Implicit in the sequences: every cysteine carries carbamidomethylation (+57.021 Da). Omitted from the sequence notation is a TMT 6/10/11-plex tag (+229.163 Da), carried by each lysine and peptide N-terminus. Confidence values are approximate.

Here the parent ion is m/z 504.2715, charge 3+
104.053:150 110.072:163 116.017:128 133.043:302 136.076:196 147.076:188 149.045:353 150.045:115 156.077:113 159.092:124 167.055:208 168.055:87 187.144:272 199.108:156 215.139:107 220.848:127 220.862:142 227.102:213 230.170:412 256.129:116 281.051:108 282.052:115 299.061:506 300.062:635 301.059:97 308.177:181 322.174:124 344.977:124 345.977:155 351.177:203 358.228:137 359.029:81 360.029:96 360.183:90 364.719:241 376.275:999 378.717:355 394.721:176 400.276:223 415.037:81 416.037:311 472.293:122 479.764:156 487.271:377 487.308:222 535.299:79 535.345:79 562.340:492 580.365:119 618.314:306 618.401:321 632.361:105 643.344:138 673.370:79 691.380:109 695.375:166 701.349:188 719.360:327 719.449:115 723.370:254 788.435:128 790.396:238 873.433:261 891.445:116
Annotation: 376.275: y1 +K; 562.340: y3 +GE; 691.380: y4 +E; 788.435: y5 +P; 394.721: y5^2; 400.276: b2 +LG; 723.370: b4 +YC; 487.308: y2-H2O; 673.370: y4-H2O; 535.345: a3; 695.375: a4; 133.043: immonium C(cam); 136.076: immonium Y; 230.170: cleaved tag
Candidate: LGYCPEGEK
Probability: 99%
Mods: only the fixed ones; Calculated mass: 1509.7903 Da; Mass error: +1.6 ppm; Cleavages seen: 5 of 8; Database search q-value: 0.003; Measured neutral mass: 1509.793 Da; Residues whose order the peaks leave open: L1-G2, Y3-C4, G7-E8
Probably co-isolated: QEMTATIEK (3+, m/z 503.62): 487.271: b2; 618.314: b3; 618.401: y3; 719.360: b4; 719.449: y4; 790.396: b5; 891.445: b6

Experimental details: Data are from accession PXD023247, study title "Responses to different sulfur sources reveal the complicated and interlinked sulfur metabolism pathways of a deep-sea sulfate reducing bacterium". Taxonomy: Oceanidesulfovibrio marinus. Proteolysis was carried out with trypsin. MS instrument: Q Exactive Plus | fragmentation: HCD.